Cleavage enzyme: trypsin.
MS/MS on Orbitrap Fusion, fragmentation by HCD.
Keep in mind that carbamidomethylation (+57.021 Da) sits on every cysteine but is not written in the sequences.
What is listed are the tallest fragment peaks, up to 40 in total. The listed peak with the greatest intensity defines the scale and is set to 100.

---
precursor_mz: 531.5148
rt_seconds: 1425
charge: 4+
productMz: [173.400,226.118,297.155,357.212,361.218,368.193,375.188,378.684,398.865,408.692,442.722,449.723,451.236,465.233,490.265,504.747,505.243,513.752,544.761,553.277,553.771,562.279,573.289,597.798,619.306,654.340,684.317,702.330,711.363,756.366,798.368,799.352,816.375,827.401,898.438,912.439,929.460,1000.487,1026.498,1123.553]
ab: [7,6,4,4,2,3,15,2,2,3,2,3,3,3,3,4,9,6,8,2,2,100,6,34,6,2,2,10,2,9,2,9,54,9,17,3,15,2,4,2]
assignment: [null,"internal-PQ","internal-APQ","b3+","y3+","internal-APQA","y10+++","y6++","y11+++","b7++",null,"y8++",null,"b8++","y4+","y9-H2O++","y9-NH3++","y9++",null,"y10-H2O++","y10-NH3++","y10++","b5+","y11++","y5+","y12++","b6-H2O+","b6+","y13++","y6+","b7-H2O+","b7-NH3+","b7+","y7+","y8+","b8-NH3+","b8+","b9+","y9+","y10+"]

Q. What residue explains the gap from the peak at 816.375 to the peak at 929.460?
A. Spacing 113.085 -> leucine or isoleucine (L/I), residue mass 113.084.

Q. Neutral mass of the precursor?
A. 2122.030 Da, i.e. (m/z − 1.00728) × 4.

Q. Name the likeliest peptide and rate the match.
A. KVESEENIAPQAAHEEVSR
Posterior probability: 0.99

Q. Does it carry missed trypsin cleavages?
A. missed=1; after K1.

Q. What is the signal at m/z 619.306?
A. That peak, m/z 619.306, is y5+: the last 5 residues (EEVSR), charge 1+.

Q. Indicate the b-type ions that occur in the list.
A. b3, b5, b6, b7, b8 and b9.

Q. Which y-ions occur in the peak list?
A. y3, y4, y5, y6, y7, y8, y9, y10, y11, y12 and y13.